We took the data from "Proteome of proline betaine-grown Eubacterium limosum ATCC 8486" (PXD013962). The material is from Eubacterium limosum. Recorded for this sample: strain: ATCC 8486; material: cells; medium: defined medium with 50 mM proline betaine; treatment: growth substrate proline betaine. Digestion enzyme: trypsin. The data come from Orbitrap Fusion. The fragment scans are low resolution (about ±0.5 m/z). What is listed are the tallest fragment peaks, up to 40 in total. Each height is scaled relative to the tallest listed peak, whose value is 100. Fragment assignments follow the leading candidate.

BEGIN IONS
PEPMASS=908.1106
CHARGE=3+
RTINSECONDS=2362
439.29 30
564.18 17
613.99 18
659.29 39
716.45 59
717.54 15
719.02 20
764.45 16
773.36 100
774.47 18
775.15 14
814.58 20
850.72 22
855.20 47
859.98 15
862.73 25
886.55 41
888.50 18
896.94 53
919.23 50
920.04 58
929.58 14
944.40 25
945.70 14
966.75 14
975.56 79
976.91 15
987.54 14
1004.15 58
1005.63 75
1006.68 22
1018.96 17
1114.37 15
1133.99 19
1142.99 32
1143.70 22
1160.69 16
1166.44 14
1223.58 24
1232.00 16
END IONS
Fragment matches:
ion	m/z
y3 +YTR	439.29
y5 +YG	659.29
y6 +G	716.45
y7 +G	773.36
y8 +L	886.55
y11(2+) +VQL	613.99
y17(2+)	944.40
y21(2+)	1160.69
y23(2+) +AA	1232.00
b10	1005.63
b16(2+)	862.73
b17(2+) +L	919.23
b18(2+) +L	975.56
b19(2+) +G	1004.15
b21(2+) +GY	1114.37
b22(2+) +G	1142.99
y15-H2O(2+)	850.72
b9-H2O	888.50
b10-H2O	987.54
b18-H2O(2+)	966.75
y6 13C	717.54
y7 13C	774.47
b10 13C	1006.68
Proposed sequence: LFAAETAMAVTTEC[Carbamidomethyl]VQLLGGYGYTR, probability 0.90
Modified residues: carbamidomethylation on C14
Calculated monoisotopic mass: 2721.3142 Da
Precursor error: -1.6 ppm
Share of listed intensity explained: 67%
Cleavages seen: 12 of 24
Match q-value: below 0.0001
Protein match: Acyl-CoA dehydrogenase (B2M23_01180, A0AAC9W1U1)
Protein positions: 321-345
Taxon: Eubacterium limosum
Measured neutral mass: 2721.310 Da